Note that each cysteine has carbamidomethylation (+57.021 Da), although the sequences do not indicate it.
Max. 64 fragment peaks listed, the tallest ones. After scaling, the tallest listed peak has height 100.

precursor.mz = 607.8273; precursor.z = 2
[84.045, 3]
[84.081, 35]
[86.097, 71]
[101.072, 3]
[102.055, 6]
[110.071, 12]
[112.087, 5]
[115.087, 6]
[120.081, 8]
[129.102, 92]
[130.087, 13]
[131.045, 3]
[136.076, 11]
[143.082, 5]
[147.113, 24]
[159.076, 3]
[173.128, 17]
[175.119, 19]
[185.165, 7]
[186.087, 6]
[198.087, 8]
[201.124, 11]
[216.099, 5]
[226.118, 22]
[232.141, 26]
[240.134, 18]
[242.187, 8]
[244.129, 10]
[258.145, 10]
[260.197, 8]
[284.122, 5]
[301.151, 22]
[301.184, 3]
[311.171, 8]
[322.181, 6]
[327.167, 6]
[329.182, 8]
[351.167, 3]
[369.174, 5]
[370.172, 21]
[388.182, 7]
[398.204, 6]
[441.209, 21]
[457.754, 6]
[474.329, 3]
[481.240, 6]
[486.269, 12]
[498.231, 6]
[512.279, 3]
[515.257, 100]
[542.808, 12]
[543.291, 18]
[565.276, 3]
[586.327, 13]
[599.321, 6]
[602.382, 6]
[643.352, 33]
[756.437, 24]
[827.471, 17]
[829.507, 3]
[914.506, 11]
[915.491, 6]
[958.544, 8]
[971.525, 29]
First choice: (+43.01)-SLGSALKPGEGR
Confidence in the match: almost certain
Competing matches: n/a
Mods: carbamylation on the N-terminus; Calculated monoisotopic mass: 1213.6415 Da; Explained intensity: 65%; Backbone bonds with an ion: 9 of 11; Organism: Homo sapiens; Measured neutral mass: 1213.640 Da; Stretches of unproven order: P8-E10
Ion assignments:
[84.045, 3] imm E-18
[84.081, 35] imm K-17
[86.097, 71] imm L/I
[101.072, 3] ?
[102.055, 6] imm E
[110.071, 12] ?
[112.087, 5] imm R-17
[115.087, 6] ?
[120.081, 8] ?
[129.102, 92] ?
[130.087, 13] ?
[131.045, 3] b1
[136.076, 11] ?
[143.082, 5] ?
[147.113, 24] ?
[159.076, 3] int. SA
[173.128, 17] ?
[175.119, 19] y1
[185.165, 7] ?
[186.087, 6] ?
[198.087, 8] int. GSA-18
[201.124, 11] ?
[216.099, 5] int. GSA
[226.118, 22] b2-18
[232.141, 26] y2
[240.134, 18] int. LGS-18
[242.187, 8] int. LK
[244.129, 10] b2
[258.145, 10] int. LGS
[260.197, 8] ?
[284.122, 5] int. PGE
[301.151, 22] b3
[301.184, 3] ?
[311.171, 8] ?
[322.181, 6] y6^2+
[327.167, 6] ?
[329.182, 8] int. LGSA
[351.167, 3] ?
[369.174, 5] ?
[370.172, 21] b4-18
[388.182, 7] b4
[398.204, 6] ?
[441.209, 21] b5-18
[457.754, 6] y9^2+
[474.329, 3] ?
[481.240, 6] ?
[486.269, 12] y10^2+
[498.231, 6] y5-17
[512.279, 3] ?
[515.257, 100] y5
[542.808, 12] y11^2+
[543.291, 18] ?
[565.276, 3] ?
[586.327, 13] ?
[599.321, 6] parent-17^2+
[602.382, 6] ?
[643.352, 33] y6
[756.437, 24] y7
[827.471, 17] y8
[829.507, 3] ?
[914.506, 11] y9
[915.491, 6] ?
[958.544, 8] ?
[971.525, 29] y10

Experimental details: Derived from Homo sapiens. Sample conditions: material: lung tissue; clinical group: lung squamous cell carcinoma tumor; method: label-free LC-MS/MS, Q Exactive, basic reversed-phase fractionation; fraction: bRPLC fraction 08. Enzyme used for proteolysis: trypsin. The peptide ions were fragmented by HCD.